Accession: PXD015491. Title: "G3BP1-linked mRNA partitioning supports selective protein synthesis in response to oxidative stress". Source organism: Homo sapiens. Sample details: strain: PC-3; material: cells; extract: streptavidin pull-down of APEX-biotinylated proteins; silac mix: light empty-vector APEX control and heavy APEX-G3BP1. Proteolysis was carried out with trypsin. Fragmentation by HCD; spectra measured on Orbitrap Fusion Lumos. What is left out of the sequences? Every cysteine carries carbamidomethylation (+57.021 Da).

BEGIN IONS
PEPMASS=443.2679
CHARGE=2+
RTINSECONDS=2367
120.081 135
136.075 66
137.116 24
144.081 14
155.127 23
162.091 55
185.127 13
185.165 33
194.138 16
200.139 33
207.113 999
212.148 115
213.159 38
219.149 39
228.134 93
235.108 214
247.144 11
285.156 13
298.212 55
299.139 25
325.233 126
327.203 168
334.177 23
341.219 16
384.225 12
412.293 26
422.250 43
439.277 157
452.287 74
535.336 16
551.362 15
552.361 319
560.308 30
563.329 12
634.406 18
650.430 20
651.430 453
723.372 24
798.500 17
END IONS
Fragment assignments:
m/z 155.127: y1
m/z 212.148: y2
m/z 325.233: y3
m/z 439.277: y4
m/z 552.361: y5
m/z 651.430: y6
m/z 798.500: y7
m/z 235.108: b2
m/z 334.177: b3
m/z 137.116: y1-H2O
m/z 194.138: y2-H2O
m/z 422.250: y4-NH3
m/z 535.336: y5-NH3
m/z 634.406: y6-NH3
m/z 207.113: a2
m/z 185.165: internal VL-CO
m/z 200.139: internal LN-CO
m/z 213.159: internal VL
m/z 219.149: internal FV-CO
m/z 228.134: internal LN
m/z 247.144: internal FV
m/z 285.156: internal NLG
m/z 327.203: internal VLN
m/z 341.219: internal LNL
m/z 120.081: Imm-F
Best candidate: SFVLNLGK[Label:13C(6)15N(2)]
Confidence in the match: 99%
Theoretical neutral mass: 884.5211 Da
Error: +0.2 ppm
Intensity explained: 88%
Bonds covered: 7 of 7
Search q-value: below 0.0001
Source protein: Galectin-1 (LGALS1, P09382)
Location: 30-37
Stretches of unproven order: none